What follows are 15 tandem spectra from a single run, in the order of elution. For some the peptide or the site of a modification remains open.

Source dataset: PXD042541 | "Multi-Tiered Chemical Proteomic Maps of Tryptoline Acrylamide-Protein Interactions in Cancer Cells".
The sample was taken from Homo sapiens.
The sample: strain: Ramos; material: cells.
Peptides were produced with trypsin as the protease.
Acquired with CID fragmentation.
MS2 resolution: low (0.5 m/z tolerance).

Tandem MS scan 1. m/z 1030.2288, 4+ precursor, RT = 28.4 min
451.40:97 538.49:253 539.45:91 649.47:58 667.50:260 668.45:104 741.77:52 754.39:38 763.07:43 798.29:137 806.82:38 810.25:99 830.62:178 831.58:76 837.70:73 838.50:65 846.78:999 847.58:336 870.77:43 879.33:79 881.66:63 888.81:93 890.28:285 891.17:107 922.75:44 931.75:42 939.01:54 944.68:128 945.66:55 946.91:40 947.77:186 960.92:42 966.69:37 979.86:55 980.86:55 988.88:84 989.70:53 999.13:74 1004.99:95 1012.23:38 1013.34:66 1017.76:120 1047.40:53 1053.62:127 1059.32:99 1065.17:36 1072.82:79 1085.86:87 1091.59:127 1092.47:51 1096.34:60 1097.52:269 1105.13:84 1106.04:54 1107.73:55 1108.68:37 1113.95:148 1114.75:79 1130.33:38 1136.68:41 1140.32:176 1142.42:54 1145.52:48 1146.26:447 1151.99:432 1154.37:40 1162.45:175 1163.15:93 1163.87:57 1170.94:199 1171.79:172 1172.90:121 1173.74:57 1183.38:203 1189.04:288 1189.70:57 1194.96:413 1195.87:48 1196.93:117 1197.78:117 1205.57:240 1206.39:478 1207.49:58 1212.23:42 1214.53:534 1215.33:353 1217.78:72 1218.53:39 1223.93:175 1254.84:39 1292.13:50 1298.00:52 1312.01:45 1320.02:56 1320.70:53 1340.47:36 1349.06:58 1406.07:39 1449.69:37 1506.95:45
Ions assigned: y1 = 451.40; y2 = 538.49; y2+i = 539.45; y3-H2O = 649.47; y3 = 667.50; y3+i = 668.45; y4 = 830.62; y4+i = 831.58; y14^2 = 846.78; y15^2 = 890.28; y5 = 944.68; y5+i = 945.66; b15^2 = 988.88; y6 = 1107.73; y6+i = 1108.68; b17^2 = 1113.95; b18^2 = 1170.94; b19^2 = 1214.53; b8 = 1217.78
Candidate peptides: {"QK[TMTpro]GYNHGQGSYSYSNSYNSPGGGGGSDYNYESK[TMTpro]": "almost certain, 99%"}

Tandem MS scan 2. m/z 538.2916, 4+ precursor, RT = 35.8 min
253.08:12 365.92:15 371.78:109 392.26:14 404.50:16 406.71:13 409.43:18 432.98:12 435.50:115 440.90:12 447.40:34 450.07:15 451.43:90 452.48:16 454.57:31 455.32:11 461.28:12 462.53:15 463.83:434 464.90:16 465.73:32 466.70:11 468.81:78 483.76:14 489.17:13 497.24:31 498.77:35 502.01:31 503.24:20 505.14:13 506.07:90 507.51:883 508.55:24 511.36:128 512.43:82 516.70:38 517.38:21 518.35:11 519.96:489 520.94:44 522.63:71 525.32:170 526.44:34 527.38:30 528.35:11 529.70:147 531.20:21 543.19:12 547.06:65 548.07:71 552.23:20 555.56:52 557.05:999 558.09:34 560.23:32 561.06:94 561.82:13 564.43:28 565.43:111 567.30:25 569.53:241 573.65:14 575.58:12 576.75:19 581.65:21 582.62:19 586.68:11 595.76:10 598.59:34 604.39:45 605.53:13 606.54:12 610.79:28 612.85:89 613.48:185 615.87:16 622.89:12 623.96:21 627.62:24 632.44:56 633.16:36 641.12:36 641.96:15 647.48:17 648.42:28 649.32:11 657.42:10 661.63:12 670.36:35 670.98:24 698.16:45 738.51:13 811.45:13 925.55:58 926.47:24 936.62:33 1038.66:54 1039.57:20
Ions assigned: y8^3 = 371.78; y5^2 = 435.50; y1 = 451.43; y1+i = 452.48; y7^2 = 507.51; b9^2 = 519.96; y8^2 = 557.05; b10^2 = 569.53; b11^2 = 612.85; b6 = 648.42; b6+i = 649.32; b8 = 925.55; b8+i = 926.47; b9 = 1038.66; b9+i = 1039.57
Candidate peptides: {"DHPALNYNIVSGPPSHK[TMTpro]": "almost certain, 99%"}

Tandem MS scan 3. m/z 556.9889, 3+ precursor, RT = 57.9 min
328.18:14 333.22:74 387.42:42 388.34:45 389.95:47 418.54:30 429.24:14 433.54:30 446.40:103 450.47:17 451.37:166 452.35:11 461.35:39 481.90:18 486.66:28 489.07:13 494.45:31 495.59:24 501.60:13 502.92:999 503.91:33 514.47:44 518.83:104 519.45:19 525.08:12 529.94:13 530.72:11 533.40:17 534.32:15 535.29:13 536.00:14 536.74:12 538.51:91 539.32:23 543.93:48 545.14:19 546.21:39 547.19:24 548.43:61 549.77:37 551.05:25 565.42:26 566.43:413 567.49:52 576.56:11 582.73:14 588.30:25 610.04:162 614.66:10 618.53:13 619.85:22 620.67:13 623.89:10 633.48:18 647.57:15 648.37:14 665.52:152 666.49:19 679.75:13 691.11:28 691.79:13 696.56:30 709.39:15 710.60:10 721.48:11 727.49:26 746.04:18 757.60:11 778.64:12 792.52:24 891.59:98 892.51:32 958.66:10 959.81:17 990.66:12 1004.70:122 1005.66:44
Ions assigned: y4^2 = 389.95; b8^2 = 446.40; y1 = 451.37; y1+i = 452.35; b9^2 = 502.92; y2-H2O = 548.43; y2 = 566.43; y2+i = 567.49; b11^2 = 610.04; y3 = 665.52; y3+i = 666.49; b7 = 792.52; b8 = 891.59; b8+i = 892.51; b9 = 1004.70; b9+i = 1005.66
Candidate peptides: {"NHPQMIAVLVDK[TMTpro]": "almost certain, 99%"}

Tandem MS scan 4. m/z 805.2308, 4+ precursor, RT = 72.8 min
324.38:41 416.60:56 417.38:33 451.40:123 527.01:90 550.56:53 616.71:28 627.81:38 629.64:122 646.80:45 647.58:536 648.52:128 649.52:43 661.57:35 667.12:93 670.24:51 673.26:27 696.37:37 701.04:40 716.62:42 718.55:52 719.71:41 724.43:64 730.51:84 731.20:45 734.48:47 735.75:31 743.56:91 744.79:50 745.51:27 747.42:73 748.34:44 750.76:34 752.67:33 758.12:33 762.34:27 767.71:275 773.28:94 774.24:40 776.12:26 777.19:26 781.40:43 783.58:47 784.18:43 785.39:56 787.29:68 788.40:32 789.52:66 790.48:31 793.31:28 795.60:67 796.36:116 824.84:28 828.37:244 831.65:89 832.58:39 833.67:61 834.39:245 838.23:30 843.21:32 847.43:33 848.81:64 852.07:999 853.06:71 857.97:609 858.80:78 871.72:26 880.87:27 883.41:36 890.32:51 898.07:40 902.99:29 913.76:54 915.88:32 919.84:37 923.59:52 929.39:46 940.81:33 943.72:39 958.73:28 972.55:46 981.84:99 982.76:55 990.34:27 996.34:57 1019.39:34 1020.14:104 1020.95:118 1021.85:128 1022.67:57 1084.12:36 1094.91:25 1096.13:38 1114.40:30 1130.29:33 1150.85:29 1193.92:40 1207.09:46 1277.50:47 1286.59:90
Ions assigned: y1 = 451.40; b4^2 = 527.01; b9^3 = 629.64; y3 = 647.58; y3+i = 648.52; y10^2 = 667.12; y4 = 718.55; b13^3 = 767.71; b15^3 = 834.39; b16-H2O^3 = 852.07; b16^3 = 857.97; b16^2 = 1286.59
Candidate peptides: {"[TMTpro]-SIK[TMTpro]N[Deamidated]GNDK[TMTpro]DITAELSAPVK[TMTpro]": "highly likely, 85%", "[TMTpro]-SIK[TMTpro]NGN[Deamidated]DK[TMTpro]DITAELSAPVK[TMTpro]": "less likely, 10%"}
These differ only in where the modification sits.

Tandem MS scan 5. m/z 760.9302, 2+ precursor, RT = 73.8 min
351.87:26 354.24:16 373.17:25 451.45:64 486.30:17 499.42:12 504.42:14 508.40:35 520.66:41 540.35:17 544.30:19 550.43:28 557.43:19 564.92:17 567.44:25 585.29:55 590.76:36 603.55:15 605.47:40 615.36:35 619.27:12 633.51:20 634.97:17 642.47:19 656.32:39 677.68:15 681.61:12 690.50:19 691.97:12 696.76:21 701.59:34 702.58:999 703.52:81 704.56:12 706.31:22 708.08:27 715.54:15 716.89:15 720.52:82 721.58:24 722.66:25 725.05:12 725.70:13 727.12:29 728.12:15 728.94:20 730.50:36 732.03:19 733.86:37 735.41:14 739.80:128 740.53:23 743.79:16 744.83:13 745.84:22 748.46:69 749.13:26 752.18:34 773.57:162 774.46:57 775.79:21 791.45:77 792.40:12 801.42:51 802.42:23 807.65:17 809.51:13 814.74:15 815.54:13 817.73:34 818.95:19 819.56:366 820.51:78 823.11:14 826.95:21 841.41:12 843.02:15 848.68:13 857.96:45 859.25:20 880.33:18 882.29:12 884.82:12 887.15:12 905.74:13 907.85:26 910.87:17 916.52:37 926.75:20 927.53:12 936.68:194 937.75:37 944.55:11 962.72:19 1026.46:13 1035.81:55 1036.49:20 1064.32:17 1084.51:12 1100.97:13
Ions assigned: b3 = 373.17; y1 = 451.45; y2 = 508.40; b5-H2O = 567.44; y3 = 605.47; y4 = 702.58; y4+i = 703.52; a6 = 720.52; b6-H2O = 730.50; b6 = 748.46; y5 = 773.57; y5+i = 774.46; b7-H2O = 801.42; b7-H2O+i = 802.42; b7 = 819.56; b7+i = 820.51; b8 = 916.52; y6 = 936.68; y6+i = 937.75; y7 = 1035.81
Candidate peptides: {"WEGLVYAPPGK[TMTpro]": "almost certain, 99%"}

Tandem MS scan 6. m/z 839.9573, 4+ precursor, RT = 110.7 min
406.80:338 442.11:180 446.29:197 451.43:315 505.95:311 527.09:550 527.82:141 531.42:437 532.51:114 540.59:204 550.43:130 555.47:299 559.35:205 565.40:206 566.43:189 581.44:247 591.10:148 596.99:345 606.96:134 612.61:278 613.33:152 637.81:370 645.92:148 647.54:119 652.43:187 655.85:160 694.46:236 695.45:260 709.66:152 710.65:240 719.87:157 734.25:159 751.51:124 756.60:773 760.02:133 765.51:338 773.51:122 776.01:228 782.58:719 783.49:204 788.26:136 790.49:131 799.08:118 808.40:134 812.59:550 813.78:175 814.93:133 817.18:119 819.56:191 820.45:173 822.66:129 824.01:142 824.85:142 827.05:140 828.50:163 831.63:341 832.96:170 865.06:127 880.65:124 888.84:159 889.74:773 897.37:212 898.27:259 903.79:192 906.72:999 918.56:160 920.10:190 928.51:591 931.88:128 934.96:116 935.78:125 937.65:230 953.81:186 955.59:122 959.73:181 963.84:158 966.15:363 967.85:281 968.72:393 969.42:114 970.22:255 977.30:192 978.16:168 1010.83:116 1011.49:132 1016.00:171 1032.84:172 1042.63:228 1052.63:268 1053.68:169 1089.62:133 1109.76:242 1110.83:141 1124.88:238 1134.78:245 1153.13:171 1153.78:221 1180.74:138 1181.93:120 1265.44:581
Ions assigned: b6^2 = 505.95; y9^2 or a2 = 527.09; b2 or y10^2 = 555.47; b7^2 = 581.44; b8^2 = 637.81; y12^2 = 647.54; b3 = 652.43; y6 = 751.51; y8 = 955.59; b12^2 = 1032.84; y9 = 1052.63; y9+i = 1053.68; y10 = 1109.76; y10+i = 1110.83; b14^2 = 1124.88; b15^2 = 1153.13; y11 = 1180.74; y11+i = 1181.93
Candidate peptides: {"[TMTpro]-HLPDNEC[Trioxidation]IEK[TMTpro]VEIAGPGFINVHLR": "highly likely, 90%"}

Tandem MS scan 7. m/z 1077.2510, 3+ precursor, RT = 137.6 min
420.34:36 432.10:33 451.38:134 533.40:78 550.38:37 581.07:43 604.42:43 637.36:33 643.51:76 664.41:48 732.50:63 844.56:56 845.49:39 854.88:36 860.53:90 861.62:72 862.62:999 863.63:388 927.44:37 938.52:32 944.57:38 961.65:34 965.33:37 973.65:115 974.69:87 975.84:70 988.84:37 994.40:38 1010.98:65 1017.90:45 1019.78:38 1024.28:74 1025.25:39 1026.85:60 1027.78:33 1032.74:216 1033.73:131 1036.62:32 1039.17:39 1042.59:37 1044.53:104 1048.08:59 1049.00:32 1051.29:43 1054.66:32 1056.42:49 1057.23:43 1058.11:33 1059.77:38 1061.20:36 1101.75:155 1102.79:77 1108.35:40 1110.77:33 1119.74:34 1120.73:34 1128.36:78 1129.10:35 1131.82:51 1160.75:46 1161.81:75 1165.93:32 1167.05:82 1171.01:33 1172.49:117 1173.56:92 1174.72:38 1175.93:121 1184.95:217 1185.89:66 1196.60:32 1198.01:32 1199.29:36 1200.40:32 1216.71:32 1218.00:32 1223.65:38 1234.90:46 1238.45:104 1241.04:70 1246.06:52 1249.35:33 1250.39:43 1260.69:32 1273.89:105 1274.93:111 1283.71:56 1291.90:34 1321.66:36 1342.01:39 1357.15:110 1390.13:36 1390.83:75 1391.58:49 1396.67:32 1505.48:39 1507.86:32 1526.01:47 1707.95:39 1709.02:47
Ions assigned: b1 = 420.34; y1 = 451.38; y2 = 550.38; b3 = 604.42; y3 = 664.41; b4 = 732.50; b5 = 860.53; y5 = 862.62; b6 = 973.65; b6+i = 974.69; y7 = 1032.74; y7+i = 1033.73; b7 = 1101.75; b7+i = 1102.79; y8 = 1160.75; b20-H2O^2 = 1175.93; b20^2 = 1184.95; y9 = 1273.89; b22-H2O^2 = 1274.93; b22^2 = 1283.71; b11-H2O = 1507.86; b13-H2O = 1707.95
Candidate peptides: {"[TMTpro]-DIAQQLQATC[Trioxidation]TSLGSSIQGLPTNVK[TMTpro]": "more likely than not, 70%", "another sequence or form": "less likely, 30%"}

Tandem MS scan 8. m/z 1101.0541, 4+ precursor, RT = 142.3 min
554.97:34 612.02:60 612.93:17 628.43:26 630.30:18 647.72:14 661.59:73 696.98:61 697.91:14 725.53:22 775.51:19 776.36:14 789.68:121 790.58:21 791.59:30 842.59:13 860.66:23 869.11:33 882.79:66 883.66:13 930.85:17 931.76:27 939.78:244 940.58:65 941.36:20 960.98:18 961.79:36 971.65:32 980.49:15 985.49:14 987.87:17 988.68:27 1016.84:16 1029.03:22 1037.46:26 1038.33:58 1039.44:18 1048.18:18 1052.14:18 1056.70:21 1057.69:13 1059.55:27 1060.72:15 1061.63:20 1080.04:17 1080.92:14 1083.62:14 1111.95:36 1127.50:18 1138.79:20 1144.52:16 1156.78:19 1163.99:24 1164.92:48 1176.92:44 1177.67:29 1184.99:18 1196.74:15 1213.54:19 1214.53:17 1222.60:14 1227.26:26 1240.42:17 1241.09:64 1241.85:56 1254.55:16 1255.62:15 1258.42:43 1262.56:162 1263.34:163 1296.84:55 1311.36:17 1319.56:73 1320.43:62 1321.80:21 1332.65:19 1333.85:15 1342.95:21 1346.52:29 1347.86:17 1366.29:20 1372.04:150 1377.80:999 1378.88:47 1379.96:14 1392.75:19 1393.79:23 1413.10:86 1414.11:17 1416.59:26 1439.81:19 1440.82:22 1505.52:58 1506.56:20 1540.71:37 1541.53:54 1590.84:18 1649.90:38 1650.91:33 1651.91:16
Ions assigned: b6^2 = 554.97; b9^2 = 696.98; b10^2 = 725.53; b11^2 = 789.68; b13^2 = 939.78; b5 = 971.65; b14^2 = 988.68; y19^2 = 1163.99; b18^2 = 1241.09; y21^2 = 1262.56; y22^2 = 1319.56; b8 = 1321.80; b32^3 = 1377.80; y23^2 = 1413.10; y25^2 = 1505.52; y26^2 = 1540.71
Candidate peptides: {"[TMTpro]-YINFEHNVAGQWN[Deamidated]PVFMQPLPEEEIVIRDDQDPR": "about even, 60%", "[TMTpro]-YINFEHNVAGQWNPVFMQ[Deamidated]PLPEEEIVIRDDQDPR": "less likely, 15%", "[TMTpro]-YINFEHNVAGQ[Deamidated]WNPVFMQPLPEEEIVIRDDQDPR": "less likely, 10%", "[TMTpro]-YINFEHNVAGQWNPVFMQPLPEEEIVIRDDQDPR picked at isotope +1": "less likely, 5%"}

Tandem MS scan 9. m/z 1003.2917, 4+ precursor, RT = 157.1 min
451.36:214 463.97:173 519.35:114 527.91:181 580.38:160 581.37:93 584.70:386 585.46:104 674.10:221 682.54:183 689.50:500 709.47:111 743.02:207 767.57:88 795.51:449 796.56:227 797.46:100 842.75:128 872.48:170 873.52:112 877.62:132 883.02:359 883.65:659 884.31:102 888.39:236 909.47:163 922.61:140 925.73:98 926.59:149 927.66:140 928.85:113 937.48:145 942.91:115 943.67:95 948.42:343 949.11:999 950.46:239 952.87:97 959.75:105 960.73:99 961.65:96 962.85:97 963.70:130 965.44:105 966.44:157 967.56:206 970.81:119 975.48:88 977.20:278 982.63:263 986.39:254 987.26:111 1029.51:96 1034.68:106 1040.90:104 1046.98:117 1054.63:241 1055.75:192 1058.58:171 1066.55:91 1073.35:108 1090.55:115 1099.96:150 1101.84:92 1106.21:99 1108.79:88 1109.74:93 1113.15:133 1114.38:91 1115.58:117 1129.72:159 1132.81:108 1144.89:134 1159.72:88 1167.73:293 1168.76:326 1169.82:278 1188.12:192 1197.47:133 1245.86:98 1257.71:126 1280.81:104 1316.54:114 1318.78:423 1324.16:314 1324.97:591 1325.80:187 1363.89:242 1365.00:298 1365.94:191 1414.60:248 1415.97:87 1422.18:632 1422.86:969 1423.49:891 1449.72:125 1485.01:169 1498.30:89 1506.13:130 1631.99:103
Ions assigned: y1 = 451.36; b2 = 519.35; y2 = 580.38; b3 or b9^2 = 682.54; y3 = 709.47; b4 = 795.51; b4+i = 796.56; y4 = 872.48; y4+i = 873.52; b5 = 926.59; b6 = 1054.63; b6+i = 1055.75; y14^2 = 1144.89; b7 = 1167.73; b18-H2O^2 = 1318.78; y17^2 = 1324.16; b9 = 1363.89; y19^2 = 1422.18
Candidate peptides: {"[TMTpro]-VDYIMQLPVPM[Oxidation]DAALN[Deamidated]K[TMTpro]EELLEYEEK[TMTpro]": "highly likely, 85%", "another sequence or form": "less likely, 15%"}

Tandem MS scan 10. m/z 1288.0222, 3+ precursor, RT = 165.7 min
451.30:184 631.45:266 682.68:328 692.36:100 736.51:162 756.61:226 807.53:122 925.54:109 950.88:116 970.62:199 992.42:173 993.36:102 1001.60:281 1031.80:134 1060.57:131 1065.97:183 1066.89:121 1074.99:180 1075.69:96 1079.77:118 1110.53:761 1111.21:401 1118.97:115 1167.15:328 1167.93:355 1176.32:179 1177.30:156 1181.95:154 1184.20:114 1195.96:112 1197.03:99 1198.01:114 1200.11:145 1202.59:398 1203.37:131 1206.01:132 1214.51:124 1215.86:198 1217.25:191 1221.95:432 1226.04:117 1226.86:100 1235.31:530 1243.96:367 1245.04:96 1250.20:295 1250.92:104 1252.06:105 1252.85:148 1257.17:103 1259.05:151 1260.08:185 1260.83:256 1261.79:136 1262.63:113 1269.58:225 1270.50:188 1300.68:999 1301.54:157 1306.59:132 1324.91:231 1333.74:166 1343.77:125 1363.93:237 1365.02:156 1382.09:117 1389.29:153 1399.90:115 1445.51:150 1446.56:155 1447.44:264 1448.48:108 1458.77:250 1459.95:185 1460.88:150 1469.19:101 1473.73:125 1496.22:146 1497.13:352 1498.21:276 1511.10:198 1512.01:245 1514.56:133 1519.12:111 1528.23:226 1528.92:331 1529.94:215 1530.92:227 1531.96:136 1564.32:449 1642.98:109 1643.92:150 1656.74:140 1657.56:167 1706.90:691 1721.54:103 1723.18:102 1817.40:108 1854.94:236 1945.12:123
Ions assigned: y1 = 451.30; b7^2 = 682.68; y4 = 736.51; y5 = 807.53; y6 = 970.62; b13^2 = 1074.99; b14^2 = 1110.53; b15^2 = 1167.15; y18^2 = 1176.32; b16^2 = 1202.59; y8 = 1214.51; b17-H2O^2 = 1250.92; b17^2 = 1260.08; y9 = 1343.77; b7 = 1363.93; b7+i = 1365.02; b20^2 = 1446.56; y10 = 1458.77; y10+i = 1459.95; b8 = 1511.10; y12 = 1642.98
Candidate peptides: {"[TMTpro]-VLEVAK[TMTpro]DFPEYTFAIADEEDYAGEVK[TMTpro] picked at isotope +1": "almost certain, 99%"}

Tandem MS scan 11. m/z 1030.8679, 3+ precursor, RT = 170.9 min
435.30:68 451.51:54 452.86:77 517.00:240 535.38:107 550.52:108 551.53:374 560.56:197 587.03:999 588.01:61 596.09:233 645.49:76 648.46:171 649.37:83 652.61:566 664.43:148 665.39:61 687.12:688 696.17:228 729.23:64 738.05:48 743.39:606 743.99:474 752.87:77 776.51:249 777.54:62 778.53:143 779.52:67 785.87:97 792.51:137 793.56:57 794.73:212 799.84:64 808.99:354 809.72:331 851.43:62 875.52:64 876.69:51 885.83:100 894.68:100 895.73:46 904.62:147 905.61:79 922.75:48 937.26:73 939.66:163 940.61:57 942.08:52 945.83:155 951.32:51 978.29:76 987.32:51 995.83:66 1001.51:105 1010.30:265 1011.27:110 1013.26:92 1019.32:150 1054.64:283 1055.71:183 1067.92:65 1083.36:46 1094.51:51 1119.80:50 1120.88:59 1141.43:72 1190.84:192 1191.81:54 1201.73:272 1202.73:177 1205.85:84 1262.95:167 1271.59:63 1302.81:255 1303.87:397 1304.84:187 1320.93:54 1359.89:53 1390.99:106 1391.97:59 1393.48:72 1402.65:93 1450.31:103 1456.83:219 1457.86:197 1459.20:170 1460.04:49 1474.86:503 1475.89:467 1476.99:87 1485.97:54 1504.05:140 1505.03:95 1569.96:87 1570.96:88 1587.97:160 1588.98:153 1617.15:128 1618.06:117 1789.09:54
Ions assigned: y3 = 435.30; b2 = 535.38; y4 = 550.52; b7^2 = 560.56; b8^2 = 596.09; b3 = 648.46; b3+i = 649.37; y5 = 664.43; y5+i = 665.39; b10^2 = 696.17; y12^2 = 738.05; b4 = 776.51; b4+i = 777.54; y6 = 792.51; y6+i = 793.56; y13^2 = 794.73; b12^2 = 808.99; y15^2 = 894.68; b5 = 904.62; b5+i = 905.61; y7 = 939.66; y7+i = 940.61; y16-H2O^2 = 942.08; b15^2 = 945.83; y16^2 = 951.32; b16-H2O^2 = 1010.30; b16^2 = 1019.32; y8 = 1054.64; y8+i = 1055.71; b7 = 1119.80; b18-H2O^2 = 1141.43; b8 = 1190.84; b8+i = 1191.81; y9 = 1201.73; y9+i = 1202.73; y10 = 1302.81; b9 = 1303.87; b9+i = 1304.84; y11 = 1359.89; b10 = 1390.99; b10+i = 1391.97; b22-H2O^2 = 1393.48; b22^2 = 1402.65; y12-H2O = 1456.83; y12-H2O+i = 1457.86; b23^2 = 1459.20; y12 = 1474.86; y12+i = 1475.89; b11-H2O = 1485.97; b11 = 1504.05; b11+i = 1505.03; y13 = 1587.97; y13+i = 1588.98; b12 = 1617.15; b12+i = 1618.06; b14 = 1789.09
Candidate peptides: {"[TMTpro]-TEIQQQSALSLLN[Deamidated]GTFDFQNDFLR": "highly likely, 95%"}

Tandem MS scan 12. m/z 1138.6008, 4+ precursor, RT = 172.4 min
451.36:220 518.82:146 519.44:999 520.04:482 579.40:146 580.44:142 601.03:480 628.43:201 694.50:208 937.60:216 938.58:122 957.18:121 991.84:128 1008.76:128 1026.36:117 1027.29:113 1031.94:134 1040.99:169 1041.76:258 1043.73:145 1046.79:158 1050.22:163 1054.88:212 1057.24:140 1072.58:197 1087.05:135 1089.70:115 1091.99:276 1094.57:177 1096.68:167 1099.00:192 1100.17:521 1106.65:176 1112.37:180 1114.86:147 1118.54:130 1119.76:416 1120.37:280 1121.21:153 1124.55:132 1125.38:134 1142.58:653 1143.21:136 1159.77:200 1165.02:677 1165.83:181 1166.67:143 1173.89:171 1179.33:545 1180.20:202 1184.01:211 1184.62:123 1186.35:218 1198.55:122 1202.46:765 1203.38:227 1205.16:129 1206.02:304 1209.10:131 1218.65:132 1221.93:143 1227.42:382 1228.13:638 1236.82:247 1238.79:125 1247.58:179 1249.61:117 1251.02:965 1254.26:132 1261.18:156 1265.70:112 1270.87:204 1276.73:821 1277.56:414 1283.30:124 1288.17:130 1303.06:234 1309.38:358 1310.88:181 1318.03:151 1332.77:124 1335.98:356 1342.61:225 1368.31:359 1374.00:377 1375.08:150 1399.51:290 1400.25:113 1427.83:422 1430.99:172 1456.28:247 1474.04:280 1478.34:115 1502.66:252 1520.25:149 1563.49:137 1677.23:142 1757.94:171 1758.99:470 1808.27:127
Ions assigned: y1 = 451.36; y4^2 = 519.44; y5^2 = 601.03; b6 = 628.43; b9 = 937.60; b9+i = 938.58; b19^2 = 1050.22; y26^3 = 1206.02; b23-H2O^2 or y16^2 = 1227.42; b12-H2O = 1249.61; y28^3 = 1276.73; b31^2 = 1757.94; y26^2 = 1808.27
Candidate peptides: {"NPFGLVPVLENSQGQLIYESAITC[Carbamidomethyl]EYLDEAYPGK[TMTpro]K[TMTpro]": "more likely than not, 65%", "another sequence or form": "less likely, 35%"}

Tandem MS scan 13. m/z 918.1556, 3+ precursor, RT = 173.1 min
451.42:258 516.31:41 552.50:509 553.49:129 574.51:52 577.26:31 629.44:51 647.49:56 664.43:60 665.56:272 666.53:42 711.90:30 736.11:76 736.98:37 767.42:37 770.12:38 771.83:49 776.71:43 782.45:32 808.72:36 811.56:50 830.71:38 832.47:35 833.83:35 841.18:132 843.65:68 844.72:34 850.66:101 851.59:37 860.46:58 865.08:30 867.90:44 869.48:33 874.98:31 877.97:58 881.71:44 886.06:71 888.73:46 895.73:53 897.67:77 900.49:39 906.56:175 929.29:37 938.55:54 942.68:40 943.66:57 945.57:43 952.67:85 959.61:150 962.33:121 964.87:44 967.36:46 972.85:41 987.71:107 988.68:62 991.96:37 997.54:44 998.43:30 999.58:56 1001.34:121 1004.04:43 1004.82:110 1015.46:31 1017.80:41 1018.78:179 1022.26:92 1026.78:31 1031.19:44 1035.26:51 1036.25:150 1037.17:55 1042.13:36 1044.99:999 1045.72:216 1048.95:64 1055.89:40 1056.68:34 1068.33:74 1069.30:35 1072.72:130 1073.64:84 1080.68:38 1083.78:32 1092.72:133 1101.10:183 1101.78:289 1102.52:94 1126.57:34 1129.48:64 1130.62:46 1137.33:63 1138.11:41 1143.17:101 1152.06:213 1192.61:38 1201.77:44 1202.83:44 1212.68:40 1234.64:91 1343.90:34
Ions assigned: y1 = 451.42; y2 = 552.50; y2+i = 553.49; b6 = 664.43; y3 = 665.56; y3+i = 666.53; y12^2 = 841.18; y5 = 850.66; y5+i = 851.59; b9 = 959.61; y15-H2O^2 = 987.71; b19^2 or y16^2 = 1044.99; b10 = 1072.72; b10+i = 1073.64; b20^2 = 1101.10; b21^2 = 1152.06; b11 = 1201.77
Candidate peptides: {"LFNDSSPVVLEESWDALNAITK[TMTpro]": "almost certain, 99%"}

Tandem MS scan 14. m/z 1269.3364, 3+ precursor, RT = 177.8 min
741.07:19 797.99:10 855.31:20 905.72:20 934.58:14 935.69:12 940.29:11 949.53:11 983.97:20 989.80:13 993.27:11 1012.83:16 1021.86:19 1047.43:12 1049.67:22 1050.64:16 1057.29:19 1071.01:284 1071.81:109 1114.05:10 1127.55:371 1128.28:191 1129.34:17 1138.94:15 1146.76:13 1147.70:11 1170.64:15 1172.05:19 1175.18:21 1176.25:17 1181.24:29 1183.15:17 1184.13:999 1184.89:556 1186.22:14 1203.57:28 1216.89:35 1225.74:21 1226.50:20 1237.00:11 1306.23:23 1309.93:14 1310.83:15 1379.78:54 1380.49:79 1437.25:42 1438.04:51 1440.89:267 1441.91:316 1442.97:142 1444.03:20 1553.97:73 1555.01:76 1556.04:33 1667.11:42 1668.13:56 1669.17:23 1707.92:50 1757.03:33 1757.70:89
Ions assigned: b12^2 = 855.31; b13^2 = 905.72; y9 = 1049.67; y9+i = 1050.64; b17^2 = 1071.01; b18^2 = 1127.55; b19^2 = 1184.13; b23^2 = 1437.25; y12 = 1440.89; y13 = 1553.97; y13+i = 1555.01; y14 = 1667.11
Candidate peptides: {"[TMTpro]-HLEEPLSLQELDTSSGVLLPFFDPDTNIVYL": "highly likely, 90%"}

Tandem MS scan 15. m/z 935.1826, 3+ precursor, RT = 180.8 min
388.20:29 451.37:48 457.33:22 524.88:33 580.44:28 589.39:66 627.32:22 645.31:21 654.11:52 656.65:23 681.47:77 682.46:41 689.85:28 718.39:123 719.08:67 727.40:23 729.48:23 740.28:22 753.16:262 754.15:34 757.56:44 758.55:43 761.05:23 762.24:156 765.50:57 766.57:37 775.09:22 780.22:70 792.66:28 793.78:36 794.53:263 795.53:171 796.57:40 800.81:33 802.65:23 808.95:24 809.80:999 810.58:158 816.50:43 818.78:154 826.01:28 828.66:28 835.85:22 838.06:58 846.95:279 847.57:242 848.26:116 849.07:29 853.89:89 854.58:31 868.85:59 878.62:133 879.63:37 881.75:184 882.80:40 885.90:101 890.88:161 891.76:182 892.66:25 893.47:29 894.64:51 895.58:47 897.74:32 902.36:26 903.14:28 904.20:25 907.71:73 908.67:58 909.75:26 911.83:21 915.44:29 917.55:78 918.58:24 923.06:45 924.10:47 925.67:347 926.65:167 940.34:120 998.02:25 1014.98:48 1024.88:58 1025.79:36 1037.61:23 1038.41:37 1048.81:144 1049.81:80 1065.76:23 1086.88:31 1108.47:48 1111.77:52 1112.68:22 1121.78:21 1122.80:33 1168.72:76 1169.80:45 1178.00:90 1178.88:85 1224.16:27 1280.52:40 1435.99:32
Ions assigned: y5 = 589.39; y7 = 757.56; b11^2 = 762.24; b4 = 765.50; b12-H2O^2 = 809.80; b12^2 = 818.78; y8 = 828.66; b13^2 = 846.95; b5 = 878.62; b5+i = 879.63; b14-H2O^2 = 881.75; b14^2 = 890.88; y9 = 925.67; y9+i = 926.65; b15^2 = 940.34; b7 = 1048.81; b7+i = 1049.81; y11 = 1111.77; y11+i = 1112.68; y12 = 1168.72; y12+i = 1169.80; b8 = 1178.00; b8+i = 1178.88; b10 = 1435.99
Candidate peptides: {"[TMTpro]-FVDVLGLEEESLGSVPAPAC[Carbamidomethyl]ALLL": "highly likely, 90%"}